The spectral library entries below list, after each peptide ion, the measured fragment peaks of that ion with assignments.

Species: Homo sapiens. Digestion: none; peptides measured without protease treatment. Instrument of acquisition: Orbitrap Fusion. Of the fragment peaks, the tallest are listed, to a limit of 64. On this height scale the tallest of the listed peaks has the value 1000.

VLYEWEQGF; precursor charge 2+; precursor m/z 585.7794
146.618 [1000]
146.626 [597]
146.600 [542]
948.448 [542] (b7)
843.336 [511]
166.086 [434] (y1)
120.081 [419] (F immonium)
223.108 [377] (y2)
86.096 [354] (L/I immonium)
1005.470 [349] (b8)
328.223 [310]
691.346 [295] (b5)
269.136 [280]
505.268 [267] (b4)
820.394 [260] (b6)
146.634 [245]
136.075 [241] (Y immonium)
197.128 [239]
146.592 [231]
793.442 [230]
185.165 [198] (a2)
265.121 [168]
480.210 [167] (y4)
146.576 [165]
958.400 [164] (y7)
146.585 [161]
583.770 [159]
146.641 [153]
146.649 [151]
169.133 [143]
146.665 [135]
666.292 [134] (y5)
589.185 [132]
146.657 [131]
521.450 [130]
351.166 [128] (y3)
885.482 [124]
906.531 [124]
213.160 [121] (b2)
527.289 [120]
821.387 [118]
146.569 [118]
159.092 [116] (W immonium)
146.561 [112]
324.157 [109]
201.124 [109]
146.554 [107]
293.115 [107]
146.672 [105]
768.398 [104]
795.330 [97] (y6)
702.461 [92]
479.194 [92] (internal YEW)
333.155 [91] (y3-18)
146.531 [85]
177.103 [84]
173.485 [84]
503.236 [82]
628.266 [81]
146.680 [80]
663.356 [79] (a5)
146.538 [78]
445.174 [78] (internal EWE)
84.044 [73] (E-18 immonium)
Est. probability: 99%

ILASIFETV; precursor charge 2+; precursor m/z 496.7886
86.096 [1000] (L/I immonium)
974.555 [701]
219.134 [556] (y2)
875.487 [442] (b8)
118.086 [395] (y1)
857.476 [369] (b8-18)
748.385 [316] (y7-18)
120.080 [311] (F immonium)
227.175 [300] (b2)
774.439 [276] (b7)
199.180 [251] (a2)
277.118 [158] (internal FE)
173.128 [156]
756.429 [142] (b7-18)
132.102 [140]
477.235 [139] (y4-18)
201.123 [135] (y2-18)
367.234 [133] (b4-18)
478.777 [129]
233.165 [125] (internal IF-28)
254.150 [107] (internal LAS-18)
860.457 [106]
443.746 [99]
385.245 [95] (b4)
766.400 [82] (y7)
661.357 [77]
746.379 [77]
744.391 [70]
823.407 [67]
102.055 [67] (E immonium)
548.270 [66]
791.412 [66]
272.161 [65] (internal LAS)
261.160 [65] (internal IF)
480.319 [65] (b5-18)
643.346 [64]
773.396 [63]
627.383 [59] (b6-18)
245.186 [58]
173.478 [57]
288.134 [57]
143.118 [55]
409.281 [52]
390.203 [51] (internal IFE)
249.123 [51] (internal FE-28)
677.353 [50] (y6-18)
84.044 [48] (E-18 immonium)
733.388 [48]
438.749 [47]
459.222 [47]
649.320 [47]
746.446 [46] (a7)
424.251 [46]
360.153 [41]
203.139 [41]
645.397 [40] (b6)
330.165 [40] (y3-18)
789.508 [38]
662.350 [37]
312.156 [36]
173.487 [34]
298.213 [33] (b3)
470.331 [31]
359.173 [31]
Est. probability: 99%

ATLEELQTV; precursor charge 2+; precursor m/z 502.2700
985.521 [1000]
86.096 [845] (L/I immonium)
219.134 [483] (y2)
983.464 [367]
118.086 [354] (y1)
785.404 [338] (b7)
886.453 [296] (b8)
813.433 [271] (y7-18)
201.123 [258] (y2-18)
967.512 [254]
173.092 [215] (b2)
657.345 [199] (b6)
868.440 [188] (b8-18)
544.263 [183] (b5)
84.044 [181] (E-18 immonium)
243.134 [163] (internal LE)
215.139 [151] (internal TL)
372.177 [145] (internal LEE)
268.166 [140] (b3-18)
145.097 [139] (a2)
415.220 [134] (b4)
173.128 [131]
1002.454 [123]
700.352 [117] (y6-18)
157.133 [116]
132.102 [115]
639.336 [108] (b6-18)
443.730 [106]
329.182 [99] (y3-18)
187.144 [95] (internal TL-28)
120.081 [95]
259.092 [86] (internal EE)
526.252 [83] (b5-18)
347.193 [78] (y3)
312.155 [75]
102.055 [73] (E immonium)
136.075 [70]
100.076 [68] (y1-18)
299.062 [68]
185.128 [67]
212.103 [65]
197.129 [64] (internal TL-18)
200.139 [61]
242.150 [59] (internal LQ)
129.102 [54]
225.123 [53] (internal LE-18)
228.134 [52]
402.735 [50]
397.209 [48] (b4-18)
143.118 [47]
508.239 [46]
831.454 [45] (y7)
473.225 [44] (internal TLEE)
460.279 [44] (y4)
354.166 [44] (internal LEE-18)
155.081 [44] (b2-18)
682.340 [43]
185.092 [43]
127.086 [43]
442.267 [42] (y4-18)
229.119 [42]
759.359 [42]
633.321 [42]
491.743 [41]
Est. probability: 99%